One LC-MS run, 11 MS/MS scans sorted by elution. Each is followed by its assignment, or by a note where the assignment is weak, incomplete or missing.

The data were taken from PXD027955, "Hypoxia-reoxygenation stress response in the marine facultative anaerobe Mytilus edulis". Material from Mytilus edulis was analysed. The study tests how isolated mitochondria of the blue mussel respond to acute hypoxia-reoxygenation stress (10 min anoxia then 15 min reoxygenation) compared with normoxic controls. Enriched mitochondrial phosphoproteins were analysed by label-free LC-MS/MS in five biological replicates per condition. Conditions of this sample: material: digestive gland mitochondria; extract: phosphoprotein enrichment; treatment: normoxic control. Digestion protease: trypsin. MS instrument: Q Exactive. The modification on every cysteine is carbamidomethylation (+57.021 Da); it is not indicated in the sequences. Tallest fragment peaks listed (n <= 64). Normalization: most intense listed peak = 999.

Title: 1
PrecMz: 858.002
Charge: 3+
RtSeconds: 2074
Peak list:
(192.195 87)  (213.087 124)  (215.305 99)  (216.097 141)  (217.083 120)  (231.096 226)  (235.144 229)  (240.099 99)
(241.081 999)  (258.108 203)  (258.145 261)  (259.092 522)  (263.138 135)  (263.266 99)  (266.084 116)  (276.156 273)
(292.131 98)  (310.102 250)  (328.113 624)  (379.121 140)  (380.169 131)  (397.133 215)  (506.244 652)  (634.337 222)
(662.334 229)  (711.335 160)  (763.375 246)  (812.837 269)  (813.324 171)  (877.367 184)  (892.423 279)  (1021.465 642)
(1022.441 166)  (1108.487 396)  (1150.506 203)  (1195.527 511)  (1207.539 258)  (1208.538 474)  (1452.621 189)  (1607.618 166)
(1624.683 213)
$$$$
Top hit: EESSQEEEGDDEGEEEEKTEEK isolated at M+1
Confidence in the match: 90%
Alternatives: -
Modifications: none | Share of listed intensity explained: 60% | Source protein: CANX (MEDL_52461, A0A8S3U3S3)
Fragment matches: 216.097: internal SQ | 217.083: internal ES | 231.096: a2 | 240.099: internal QE-H2O | 241.081: b2-H2O | 258.108: internal QE | 258.145: y2-H2O | 259.092: b2 | 276.156: y2 | 328.113: b3-H2O | 506.244: y4 | 634.337: y5 | 763.375: y6 | 892.423: y7 | 1021.465: y8 | 1150.506: y9 | 1207.539: y10 | 1208.538: y10 iso1

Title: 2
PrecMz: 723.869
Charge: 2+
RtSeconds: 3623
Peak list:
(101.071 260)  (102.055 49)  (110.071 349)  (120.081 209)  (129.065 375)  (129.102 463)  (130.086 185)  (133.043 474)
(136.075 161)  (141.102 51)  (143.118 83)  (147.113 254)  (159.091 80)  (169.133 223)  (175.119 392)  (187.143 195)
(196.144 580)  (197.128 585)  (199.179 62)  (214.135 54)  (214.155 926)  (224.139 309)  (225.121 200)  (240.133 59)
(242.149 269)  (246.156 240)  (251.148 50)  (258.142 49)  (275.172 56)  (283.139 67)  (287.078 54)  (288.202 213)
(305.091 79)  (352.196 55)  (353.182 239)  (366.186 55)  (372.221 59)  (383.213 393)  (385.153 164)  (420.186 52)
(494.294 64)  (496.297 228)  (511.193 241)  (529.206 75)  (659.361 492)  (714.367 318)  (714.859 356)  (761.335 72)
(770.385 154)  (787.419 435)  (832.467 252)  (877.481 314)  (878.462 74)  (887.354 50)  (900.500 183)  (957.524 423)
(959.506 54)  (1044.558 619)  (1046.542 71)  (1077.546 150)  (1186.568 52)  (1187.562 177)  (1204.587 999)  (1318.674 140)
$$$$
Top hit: QICSGLQYLHAR isolated at M+1
Confidence in the match: 99%
Alternatives: -
Modifications: only the fixed ones | Share of listed intensity explained: 61%
Fragment matches: 101.071: a1 | 110.071: imm. H | 133.043: imm. C(cam) | 136.075: imm. Y | 175.119: y1 | 214.155: a2 | 224.139: b2-H2O | 225.121: b2-NH3 | 240.133: internal SGL-H2O | 242.149: b2 | 246.156: y2 | 251.148: internal LH | 258.142: internal SGL | 287.078: internal CSG-H2O | 305.091: internal CSG | 366.186: y3-NH3 | 383.213: y3 | 385.153: b3-NH3 | 496.297: y4 | 529.206: b5-NH3 | 659.361: y5 | 714.367: precursor-H2O²⁺ | 714.859: precursor-NH3²⁺ | 770.385: y6-NH3 | 787.419: y6 | 900.500: y7 | 957.524: y8 | 1044.558: y9 | 1186.568: y10-H2O | 1187.562: y10-NH3 | 1204.587: y10

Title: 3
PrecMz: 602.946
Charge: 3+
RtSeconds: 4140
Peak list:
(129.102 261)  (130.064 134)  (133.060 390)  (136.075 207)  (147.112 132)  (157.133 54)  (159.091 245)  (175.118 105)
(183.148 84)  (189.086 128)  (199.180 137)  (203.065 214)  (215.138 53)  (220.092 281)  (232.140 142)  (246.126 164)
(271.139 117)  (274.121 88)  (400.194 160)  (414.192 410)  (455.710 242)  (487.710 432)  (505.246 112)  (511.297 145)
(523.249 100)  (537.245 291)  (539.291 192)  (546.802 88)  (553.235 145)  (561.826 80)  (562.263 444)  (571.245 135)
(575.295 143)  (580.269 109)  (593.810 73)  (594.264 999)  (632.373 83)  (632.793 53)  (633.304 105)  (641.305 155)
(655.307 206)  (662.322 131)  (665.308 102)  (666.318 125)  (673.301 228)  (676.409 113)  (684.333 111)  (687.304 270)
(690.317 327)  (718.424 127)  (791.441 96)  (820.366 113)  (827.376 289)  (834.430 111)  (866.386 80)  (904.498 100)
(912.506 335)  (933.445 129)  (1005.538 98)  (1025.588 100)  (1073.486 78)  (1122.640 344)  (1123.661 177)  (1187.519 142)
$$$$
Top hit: RFEQEHM(+15.99)VNWITSN
Confidence in the match: 99%
Alternatives: -
Modifications: oxidation on M7 | Share of listed intensity explained: 40% | Source protein: ATP synthase subunit b (MEDL_26226, A0A8S3S1F7) | Termini: one end was not made by the enzyme
Fragment matches: 133.060: y1 | 159.091: imm. W | 203.065: y2-NH3 | 220.092: y2 | 400.194: internal VNW | 414.192: b6²⁺ | 487.710: b7²⁺ | 537.245: b8²⁺ | 594.264: b9²⁺ | 662.322: a5 | 687.304: b10²⁺ | 690.317: b5 | 827.376: b6 | 1073.486: b8 | 1187.519: b9

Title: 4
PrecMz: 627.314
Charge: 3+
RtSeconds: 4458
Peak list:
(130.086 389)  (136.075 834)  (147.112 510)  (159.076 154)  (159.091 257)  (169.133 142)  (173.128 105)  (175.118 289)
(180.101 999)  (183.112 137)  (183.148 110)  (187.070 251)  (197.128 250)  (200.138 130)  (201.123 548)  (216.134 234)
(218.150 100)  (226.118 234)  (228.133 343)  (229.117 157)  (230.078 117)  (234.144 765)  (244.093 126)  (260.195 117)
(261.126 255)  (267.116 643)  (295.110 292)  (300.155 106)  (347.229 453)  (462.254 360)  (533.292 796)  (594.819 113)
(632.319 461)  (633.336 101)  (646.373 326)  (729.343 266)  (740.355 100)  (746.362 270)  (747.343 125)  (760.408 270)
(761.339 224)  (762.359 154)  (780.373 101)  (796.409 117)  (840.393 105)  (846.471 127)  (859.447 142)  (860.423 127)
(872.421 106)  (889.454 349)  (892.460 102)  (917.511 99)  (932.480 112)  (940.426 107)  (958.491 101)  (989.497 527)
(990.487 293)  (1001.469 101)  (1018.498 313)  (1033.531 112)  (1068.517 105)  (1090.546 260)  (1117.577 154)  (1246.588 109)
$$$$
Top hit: IM(+15.99)ENKEVEENLADLSK isolated at M+2
Confidence in the match: 99%
Alternatives: -
Modifications: oxidation on M2 | Share of listed intensity explained: 40% | Source protein: Protein 4.1 homolog,Cytoskeletal protein 4.1,Band 4.1-like protein 1,Band 4.1-like protein 2,Protein 4.1,Band 4.1-like protein 3 (MEDL_32026, A0A8S3SC82)
Fragment matches: 130.086: y1-NH3 | 147.112: y1 | 197.128: b2-CH4SO | 216.134: y2-H2O | 234.144: y2 | 261.126: b2 | 300.155: internal LAD | 347.229: y3 | 462.254: y4 | 533.292: y5 | 632.319: b5 | 646.373: y6 | 760.408: y7 | 761.339: b6 | 860.423: b7 | 872.421: y8-NH3 | 889.454: y8 | 1001.469: y9-NH3 | 1018.498: y9 | 1117.577: y10

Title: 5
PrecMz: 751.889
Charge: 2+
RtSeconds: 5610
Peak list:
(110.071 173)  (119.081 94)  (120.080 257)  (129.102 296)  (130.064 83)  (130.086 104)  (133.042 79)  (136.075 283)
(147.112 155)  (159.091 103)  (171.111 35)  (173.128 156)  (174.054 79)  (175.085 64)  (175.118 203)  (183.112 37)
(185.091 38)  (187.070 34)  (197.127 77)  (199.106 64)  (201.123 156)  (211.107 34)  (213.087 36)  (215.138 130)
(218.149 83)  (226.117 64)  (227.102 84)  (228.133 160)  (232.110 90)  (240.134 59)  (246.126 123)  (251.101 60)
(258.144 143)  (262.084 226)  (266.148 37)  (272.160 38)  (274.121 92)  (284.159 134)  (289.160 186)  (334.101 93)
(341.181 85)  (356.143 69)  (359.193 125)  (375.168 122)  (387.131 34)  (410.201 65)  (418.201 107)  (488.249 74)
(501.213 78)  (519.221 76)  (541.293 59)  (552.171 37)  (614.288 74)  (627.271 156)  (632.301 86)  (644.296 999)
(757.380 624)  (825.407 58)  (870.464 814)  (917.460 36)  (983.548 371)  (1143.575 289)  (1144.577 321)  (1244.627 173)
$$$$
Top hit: SGITCIILPEENR isolated at M+1
Confidence in the match: 99%
Alternatives: -
Modifications: only the fixed ones | Share of listed intensity explained: 66%
Fragment matches: 133.042: imm. C(cam) | 171.111: internal GI | 175.118: y1 | 197.127: internal IT-H2O | 199.106: internal PE-CO | 215.138: internal IT | 227.102: internal PE | 240.134: b3-H2O | 246.126: internal CI-CO | 258.144: b3 | 262.084: internal TC | 272.160: internal GIT | 274.121: internal CI | 289.160: y2 | 341.181: b4-H2O | 356.143: internal PEE | 359.193: b4 | 375.168: internal ITC | 418.201: y3 | 488.249: internal ITCI | 501.213: b5-H2O | 519.221: b5 | 614.288: b6-H2O | 627.271: y5-NH3 | 632.301: b6 | 644.296: y5 | 757.380: y6 | 870.464: y7 | 983.548: y8 | 1143.575: y9 | 1144.577: y9 iso1 | 1244.627: y10

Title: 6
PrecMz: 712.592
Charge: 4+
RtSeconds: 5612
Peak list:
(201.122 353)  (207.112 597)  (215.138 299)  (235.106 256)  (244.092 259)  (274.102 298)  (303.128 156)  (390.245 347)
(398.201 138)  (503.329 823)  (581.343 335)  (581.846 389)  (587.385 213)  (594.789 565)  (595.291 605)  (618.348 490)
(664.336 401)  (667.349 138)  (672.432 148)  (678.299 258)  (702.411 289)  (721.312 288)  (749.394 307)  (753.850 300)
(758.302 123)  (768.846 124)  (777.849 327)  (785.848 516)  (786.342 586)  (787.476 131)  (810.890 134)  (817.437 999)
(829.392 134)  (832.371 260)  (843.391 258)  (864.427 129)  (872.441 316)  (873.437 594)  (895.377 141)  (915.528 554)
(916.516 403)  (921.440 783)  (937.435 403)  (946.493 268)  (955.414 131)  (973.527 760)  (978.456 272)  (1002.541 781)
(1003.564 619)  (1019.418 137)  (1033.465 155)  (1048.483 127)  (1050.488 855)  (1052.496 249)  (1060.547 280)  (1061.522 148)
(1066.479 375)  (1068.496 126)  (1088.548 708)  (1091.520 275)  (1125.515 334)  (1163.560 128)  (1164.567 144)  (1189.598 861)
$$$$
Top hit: ISNTLM(+15.99)HVFHSDGDLIEGDMDLSKR isolated at M+1
Confidence in the match: 85%
Alternatives: -
Modifications: oxidation on M6 | Share of listed intensity explained: 26%
Fragment matches: 201.122: b2 | 303.128: internal SNT | 390.245: y3 | 398.201: b4-H2O | 503.329: y4 | 618.348: y5 | 749.394: y6 | 785.848: b14²⁺ | 786.342: b14²⁺ iso1 | 864.427: y7 | 921.440: y8 | 1033.465: y9-NH3 | 1050.488: y9 | 1163.560: y10 | 1164.567: y10 iso1

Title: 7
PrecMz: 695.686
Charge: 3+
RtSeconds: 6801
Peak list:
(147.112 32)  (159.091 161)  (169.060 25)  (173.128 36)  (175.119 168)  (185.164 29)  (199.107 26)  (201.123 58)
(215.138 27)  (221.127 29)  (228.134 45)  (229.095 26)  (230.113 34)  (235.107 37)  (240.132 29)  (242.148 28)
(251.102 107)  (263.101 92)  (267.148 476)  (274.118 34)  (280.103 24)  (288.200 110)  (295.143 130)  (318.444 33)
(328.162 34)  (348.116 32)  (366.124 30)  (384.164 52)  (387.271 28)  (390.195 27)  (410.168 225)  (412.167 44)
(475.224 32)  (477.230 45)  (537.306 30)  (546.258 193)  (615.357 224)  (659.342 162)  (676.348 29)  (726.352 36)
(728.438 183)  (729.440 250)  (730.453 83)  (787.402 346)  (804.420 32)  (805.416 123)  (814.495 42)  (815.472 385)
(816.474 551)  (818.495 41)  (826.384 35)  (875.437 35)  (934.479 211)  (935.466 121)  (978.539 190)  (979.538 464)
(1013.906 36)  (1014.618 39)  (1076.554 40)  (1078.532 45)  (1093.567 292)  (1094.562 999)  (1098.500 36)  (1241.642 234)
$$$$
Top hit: QKYSDLTSNLFGALAENGR isolated at M+1
Confidence in the match: 75%
Alternatives: -
Fragment matches: 175.119: y1 | 240.132: b2-NH3 | 475.224: y4 | 546.258: y5 | 659.342: y6 | 787.402: y8 | 805.416: b15²⁺ | 934.479: y9

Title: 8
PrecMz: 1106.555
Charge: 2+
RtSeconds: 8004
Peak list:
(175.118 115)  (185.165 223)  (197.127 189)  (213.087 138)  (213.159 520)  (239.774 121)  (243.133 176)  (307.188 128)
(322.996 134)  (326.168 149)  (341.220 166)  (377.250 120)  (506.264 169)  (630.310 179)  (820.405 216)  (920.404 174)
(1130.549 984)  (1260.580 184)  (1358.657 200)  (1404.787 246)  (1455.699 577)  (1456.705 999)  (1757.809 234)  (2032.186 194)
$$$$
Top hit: LVIEWDPVEPIDQNGPDFK isolated at M+1
Confidence in the match: 90%
Alternatives: -
Modifications: none | Share of listed intensity explained: 72% | Source protein: NRCAM (MEDL_64353, A0A8S3VCR4)
Fragment matches: 185.165: a2 | 197.127: internal PV | 213.087: internal DP | 213.159: b2 | 243.133: internal IE | 326.168: internal PVE | 506.264: y4 | 630.310: y11²⁺ | 920.404: y8 | 1130.549: y10 | 1358.657: y12 | 1455.699: y13 | 1456.705: y13 iso1

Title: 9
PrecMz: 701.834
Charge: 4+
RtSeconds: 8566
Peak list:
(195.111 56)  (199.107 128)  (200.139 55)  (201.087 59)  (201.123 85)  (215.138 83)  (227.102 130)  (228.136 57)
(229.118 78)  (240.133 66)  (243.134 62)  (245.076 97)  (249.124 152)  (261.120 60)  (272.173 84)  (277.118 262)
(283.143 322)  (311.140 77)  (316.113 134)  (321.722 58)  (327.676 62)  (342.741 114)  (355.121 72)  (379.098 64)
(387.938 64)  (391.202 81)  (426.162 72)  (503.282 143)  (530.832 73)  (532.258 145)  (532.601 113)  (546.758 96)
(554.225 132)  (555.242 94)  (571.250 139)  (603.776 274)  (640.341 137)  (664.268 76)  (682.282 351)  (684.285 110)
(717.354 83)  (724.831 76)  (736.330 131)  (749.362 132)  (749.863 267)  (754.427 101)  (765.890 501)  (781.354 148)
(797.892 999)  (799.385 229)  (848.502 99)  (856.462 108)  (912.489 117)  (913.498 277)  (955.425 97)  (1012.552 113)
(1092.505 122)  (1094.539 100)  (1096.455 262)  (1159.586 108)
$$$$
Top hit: YFDQQVAEDLPPEIM(+15.99)EELHNLEK isolated at M+1
Confidence in the match: 90%
Alternatives: -
Modifications: oxidation on M15 | Share of listed intensity explained: 47% | Source protein: phosphoenolpyruvate carboxykinase (GTP) (MEDL_62346, A0A8S3VAP4)
Fragment matches: 283.143: a2 | 311.140: b2 | 316.113: internal AED | 426.162: b3 | 503.282: y4 | 532.258: y13³⁺ | 554.225: b4 | 640.341: y5 | 664.268: b5-H2O | 682.282: b5 | 749.362: y12²⁺ | 749.863: y12²⁺ iso1 | 765.890: y13-CH4SO²⁺ | 781.354: b6 | 797.892: y13²⁺ | 1094.539: y9-CH4SO | 1096.455: b9

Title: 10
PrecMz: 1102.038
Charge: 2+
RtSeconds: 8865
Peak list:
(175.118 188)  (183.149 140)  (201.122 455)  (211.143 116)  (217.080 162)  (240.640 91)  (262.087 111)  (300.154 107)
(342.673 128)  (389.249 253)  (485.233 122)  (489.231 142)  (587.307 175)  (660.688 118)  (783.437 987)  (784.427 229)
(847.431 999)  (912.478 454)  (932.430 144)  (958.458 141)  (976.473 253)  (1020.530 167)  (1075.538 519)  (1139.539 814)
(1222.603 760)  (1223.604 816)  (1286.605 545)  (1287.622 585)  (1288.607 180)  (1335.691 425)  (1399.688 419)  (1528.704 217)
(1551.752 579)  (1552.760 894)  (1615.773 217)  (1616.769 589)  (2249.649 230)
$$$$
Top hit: DLTTGVSELFYEPVM(+15.99)DTLR isolated at M+1
Confidence in the match: 98%
Alternatives: -
Modifications: oxidation on M15 | Share of listed intensity explained: 79% | Source protein: VPS13A_C (MEDL_26415, A0A8S3S0G9)
Fragment matches: 175.118: y1 | 201.122: a2 | 389.249: y3 | 489.231: internal YEPV | 587.307: b6 | 783.437: y7-CH4SO | 847.431: y7 | 912.478: y8-CH4SO | 958.458: y8-H2O | 976.473: y8 | 1075.538: y9-CH4SO | 1139.539: y9 | 1222.603: y10-CH4SO | 1223.604: y10-CH4SO iso1 | 1286.605: y10 | 1335.691: y11-CH4SO | 1399.688: y11 | 1551.752: b14 | 1552.760: b14 iso1 | 1615.773: y13 | 1616.769: y13 iso1

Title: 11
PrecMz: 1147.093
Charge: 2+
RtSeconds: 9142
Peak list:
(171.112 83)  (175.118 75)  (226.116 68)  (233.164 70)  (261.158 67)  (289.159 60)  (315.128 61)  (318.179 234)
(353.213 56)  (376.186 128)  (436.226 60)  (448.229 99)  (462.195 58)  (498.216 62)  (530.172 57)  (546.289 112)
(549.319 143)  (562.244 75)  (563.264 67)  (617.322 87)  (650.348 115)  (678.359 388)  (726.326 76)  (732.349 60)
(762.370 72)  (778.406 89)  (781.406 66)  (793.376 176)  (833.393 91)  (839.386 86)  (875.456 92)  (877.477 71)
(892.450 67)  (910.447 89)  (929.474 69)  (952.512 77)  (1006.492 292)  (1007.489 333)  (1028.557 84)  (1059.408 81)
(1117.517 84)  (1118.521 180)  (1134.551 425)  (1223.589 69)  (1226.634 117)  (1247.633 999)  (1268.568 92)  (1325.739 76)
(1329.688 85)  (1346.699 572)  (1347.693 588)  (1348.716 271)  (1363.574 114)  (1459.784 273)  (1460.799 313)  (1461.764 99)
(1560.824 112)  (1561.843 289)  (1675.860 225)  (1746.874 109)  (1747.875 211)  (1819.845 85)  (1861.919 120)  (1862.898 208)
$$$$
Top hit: AVFLDADTLVLQNVDELFNR isolated at M+1
Confidence in the match: 99%
Alternatives: -
Modifications: none | Share of listed intensity explained: 69% | Source protein: glycogenin glucosyltransferase (MEDL_15825, A0A8S3R298)
Fragment matches: 171.112: b2 | 175.118: y1 | 233.164: internal FL-CO | 261.158: internal FL | 289.159: y2 | 318.179: b3 | 376.186: internal FLD | 436.226: y3 | 546.289: b5 | 549.319: y4 | 617.322: b6 | 678.359: y5 | 732.349: b7 | 793.376: y6 | 833.393: b8 | 892.450: y7 | 1006.492: y8 | 1007.489: y8 iso1 | 1117.517: y9-NH3 | 1118.521: y9-NH3 iso1 | 1134.551: y9 | 1247.633: y10 | 1329.688: y11-NH3 | 1346.699: y11 | 1347.693: y11 iso1 | 1459.784: y12 | 1460.799: y12 iso1 | 1560.824: y13 | 1675.860: y14 | 1746.874: y15 | 1747.875: y15 iso1 | 1861.919: y16